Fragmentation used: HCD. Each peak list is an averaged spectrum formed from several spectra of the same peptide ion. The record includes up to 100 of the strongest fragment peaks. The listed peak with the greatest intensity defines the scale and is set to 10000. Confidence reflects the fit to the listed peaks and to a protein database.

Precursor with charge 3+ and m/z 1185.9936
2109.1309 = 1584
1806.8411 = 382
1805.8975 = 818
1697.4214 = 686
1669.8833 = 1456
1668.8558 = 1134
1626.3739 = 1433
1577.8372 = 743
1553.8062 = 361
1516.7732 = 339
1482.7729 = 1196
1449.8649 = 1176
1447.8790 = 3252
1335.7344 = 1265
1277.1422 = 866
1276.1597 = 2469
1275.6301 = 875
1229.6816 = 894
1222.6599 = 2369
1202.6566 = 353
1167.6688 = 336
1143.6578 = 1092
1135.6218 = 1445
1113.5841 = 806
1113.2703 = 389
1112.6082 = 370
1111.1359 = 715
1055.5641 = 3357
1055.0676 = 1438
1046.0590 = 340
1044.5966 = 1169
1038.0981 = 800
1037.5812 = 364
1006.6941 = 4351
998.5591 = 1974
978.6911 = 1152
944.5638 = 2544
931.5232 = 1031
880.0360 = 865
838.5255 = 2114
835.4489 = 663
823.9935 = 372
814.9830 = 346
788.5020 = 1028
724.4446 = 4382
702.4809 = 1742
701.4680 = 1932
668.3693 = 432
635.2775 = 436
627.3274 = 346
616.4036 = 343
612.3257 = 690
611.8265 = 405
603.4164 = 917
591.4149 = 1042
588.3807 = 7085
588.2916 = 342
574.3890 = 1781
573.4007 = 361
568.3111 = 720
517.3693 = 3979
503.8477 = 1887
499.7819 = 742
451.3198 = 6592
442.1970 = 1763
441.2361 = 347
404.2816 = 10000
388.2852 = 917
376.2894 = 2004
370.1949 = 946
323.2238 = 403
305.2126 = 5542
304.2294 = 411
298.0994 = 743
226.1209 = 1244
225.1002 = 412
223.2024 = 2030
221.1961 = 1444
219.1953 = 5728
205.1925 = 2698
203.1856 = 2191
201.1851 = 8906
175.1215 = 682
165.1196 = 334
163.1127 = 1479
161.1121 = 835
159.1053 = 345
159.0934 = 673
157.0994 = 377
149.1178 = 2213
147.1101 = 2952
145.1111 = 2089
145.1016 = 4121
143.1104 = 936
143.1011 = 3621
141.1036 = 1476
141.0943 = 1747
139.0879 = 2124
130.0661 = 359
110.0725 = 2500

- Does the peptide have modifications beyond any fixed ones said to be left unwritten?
  Yes. What should be reported: an iTRAQ 8-plex tag on the N-terminus, an iTRAQ 8-plex tag on K4, carbamidomethylation on C18 and an iTRAQ 8-plex tag on K22.

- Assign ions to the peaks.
  451.3198 is y1 +K(+304.21); 588.3807 is y2 +H; 701.4680 is y3 +I; 838.5255 is y4 +H; 998.5591 is y5 +C(+57.02); 499.7819 is y5^2; 1135.6218 is y6 +H; 568.3111 is y6^2; 1222.6599 is y7 +S; 611.8265 is y7^2; 1335.7344 is y8 +L; 668.3693 is y8^2; 1668.8558 is y10 +WF; 2109.1309 is y14; 1055.0676 is y14^2; 404.2816 is b1 +(+304.21)-V; 517.3693 is b2 +L; 574.3890 is b3 +G; 1006.6941 is b4 +K(+304.21); 503.8477 is b4^2; 616.4036 is b6^2 +PQ; 1447.8790 is b8 +TD; 724.4446 is b8^2; 880.0360 is b11^2 +PTL; 944.5638 is b12^2 +E; 1111.1359 is b14^2 +WF; 1167.6688 is b15^2 +L; 1046.0590 is y14-18^2; 814.9830 is b10-17^2; 376.2894 is a1; 978.6911 is a4; 225.1002 is int(SH); 226.1209 is int(PQ); 298.0994 is int(HC(+57.02)); 441.2361 is int(PTLE); 442.1970 is int(PQTD); 603.4164 is int(LGK(+304.21)); 110.0725 is immonium H; 159.0934 is immonium W; 305.2126 is cleaved tag; 702.4809 is y3 M+1; 1055.5641 is y14^2 M+1; 1669.8833 is y10 M+1

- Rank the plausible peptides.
  1) (+304.21)-VLGK(+304.21)PQTDPTLEWFLSHC(+57.02)HIHK(+304.21) (prob. 99%)

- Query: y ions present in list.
  y1, y2, y3, y4, y5, y6, y7, y8, y10 and y14.

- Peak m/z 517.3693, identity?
  That peak, m/z 517.3693, is b2: the first 2 residues (VL), charge 1+.

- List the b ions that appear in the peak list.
  b1, b2, b3, b4, b6, b8, b11, b12, b14 and b15.

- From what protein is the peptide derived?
  DNA-binding transcriptional dual regulator CRP (crp, P0ACJ8), residues 2 to 23.